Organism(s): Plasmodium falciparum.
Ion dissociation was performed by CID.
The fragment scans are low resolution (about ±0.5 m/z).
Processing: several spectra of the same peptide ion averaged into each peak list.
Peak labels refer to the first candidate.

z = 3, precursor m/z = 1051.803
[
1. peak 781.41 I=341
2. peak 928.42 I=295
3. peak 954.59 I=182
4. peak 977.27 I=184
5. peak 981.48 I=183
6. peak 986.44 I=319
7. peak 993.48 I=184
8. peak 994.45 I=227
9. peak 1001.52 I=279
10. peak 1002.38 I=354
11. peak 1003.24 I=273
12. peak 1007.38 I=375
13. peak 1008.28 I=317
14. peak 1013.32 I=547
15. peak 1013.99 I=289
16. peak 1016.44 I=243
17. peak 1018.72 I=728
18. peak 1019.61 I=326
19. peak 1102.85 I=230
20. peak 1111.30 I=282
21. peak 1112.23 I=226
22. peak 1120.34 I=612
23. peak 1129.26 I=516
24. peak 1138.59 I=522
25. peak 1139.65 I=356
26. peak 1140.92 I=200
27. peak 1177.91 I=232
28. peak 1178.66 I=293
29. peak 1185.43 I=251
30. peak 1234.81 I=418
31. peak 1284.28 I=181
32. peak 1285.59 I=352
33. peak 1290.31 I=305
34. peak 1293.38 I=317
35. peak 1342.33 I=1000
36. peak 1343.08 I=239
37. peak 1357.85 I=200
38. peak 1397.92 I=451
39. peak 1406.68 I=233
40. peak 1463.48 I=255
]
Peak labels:
781.41,y6
928.42,y7 +F
1138.59,y9 +PL
1285.59,y10 +F
986.44,y16^2+
1234.81,y20^2+
1342.33,y22^2+ +SQ
1406.68,y23^2+ +E
1463.48,y24^2+ +L
1013.99,y25^3+ +N
1129.26,y19-H3PO4^2+
1357.85,y23-H3PO4^2+
1177.91,y19^2+ or b20-H2O^2+
1293.38,y22-H3PO4^2+ or b11-H2O
1139.65,y9 isotope
Likeliest peptide: NNLESQITS[Phospho]DEENDAKFPLFYVEENK
Reliability: 0.50
Alternative assignments: NNLESQIT[Phospho]SDEENDAKFPLFYVEENK (0.40)
The site of the modification is ambiguous.